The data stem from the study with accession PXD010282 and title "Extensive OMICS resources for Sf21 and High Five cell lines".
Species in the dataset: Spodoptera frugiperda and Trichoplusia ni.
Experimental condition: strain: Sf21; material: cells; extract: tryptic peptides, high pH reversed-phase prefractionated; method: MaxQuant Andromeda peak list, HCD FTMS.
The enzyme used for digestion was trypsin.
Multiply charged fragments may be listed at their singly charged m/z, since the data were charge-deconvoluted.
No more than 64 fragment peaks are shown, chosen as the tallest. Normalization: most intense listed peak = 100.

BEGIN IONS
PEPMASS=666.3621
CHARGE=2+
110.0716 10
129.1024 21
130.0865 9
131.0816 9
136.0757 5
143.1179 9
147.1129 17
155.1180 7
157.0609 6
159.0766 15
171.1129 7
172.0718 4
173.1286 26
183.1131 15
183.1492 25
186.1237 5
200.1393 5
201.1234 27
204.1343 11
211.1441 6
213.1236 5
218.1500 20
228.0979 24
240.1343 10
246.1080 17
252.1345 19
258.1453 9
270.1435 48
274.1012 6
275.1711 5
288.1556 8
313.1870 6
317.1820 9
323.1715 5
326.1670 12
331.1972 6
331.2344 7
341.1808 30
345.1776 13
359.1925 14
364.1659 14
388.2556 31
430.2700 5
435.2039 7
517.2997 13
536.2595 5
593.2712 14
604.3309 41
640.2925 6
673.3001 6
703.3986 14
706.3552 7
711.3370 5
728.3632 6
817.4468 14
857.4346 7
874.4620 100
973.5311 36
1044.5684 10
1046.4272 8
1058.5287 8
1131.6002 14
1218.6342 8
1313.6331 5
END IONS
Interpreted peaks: y1 +K 147.1129; y2 +A 218.1500; y3 +L 331.2344; y4 +G 388.2556; y5 +E 517.2997; y6 +S 604.3309; y7 +V 703.3986; y8 +N 817.4468; y9 +G 874.4620; y10 +V 973.5311; y11 +A 1044.5684; y12 +S 1131.6002; y13 +S 1218.6342; b2 +LS 201.1234; b3 +S 288.1556; b4 +A 359.1925; y1-H2O 129.1024; y1-NH3 130.0865; y2-H2O 200.1393; y9-NH3 857.4346; b2-H2O 183.1131; b3-H2O 270.1435; b4-H2O 341.1808; a2 173.1286; a4 331.1972; internal SA-CO 131.0816; internal AV-CO 143.1179; internal SA 159.0766; internal AV 171.1129; internal GN 172.0718; internal SSA-H2O 228.0979; internal SAV-H2O 240.1343; internal SSA 246.1080; internal SAV 258.1453; internal SEG 274.1012; internal SSAV 345.1776
Match: LSSAVGNVSEGLAK
Confidence in the match: 0.99
Alternative assignments: -
PTMs: none
Elemental formula: C56H98N16O21
Intensity explained: 74%
Bonds covered: 13 of 13
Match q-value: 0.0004
Order not shown by the fragments: none